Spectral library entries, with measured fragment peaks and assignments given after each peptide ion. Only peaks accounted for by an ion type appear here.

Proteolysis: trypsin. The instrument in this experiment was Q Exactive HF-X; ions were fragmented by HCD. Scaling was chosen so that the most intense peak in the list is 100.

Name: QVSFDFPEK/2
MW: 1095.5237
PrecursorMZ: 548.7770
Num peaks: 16
102.06 21 immonium E
120.08 29 immonium F
129.10 100 y(1)-H2O
130.09 15 y(1)-NH3
147.11 25 y(1)
200.14 23 a(2)
228.14 11 b(2)
298.14 11 b(3)-NH3
350.14 8 internal SFD
373.21 36 y(3)
520.28 21 y(4)
539.77 20 parent-H2O++
559.26 9 b(5)-H2O
635.31 15 y(5)
706.33 7 b(6)-H2O
869.41 24 y(7)
Posterior probability: 99%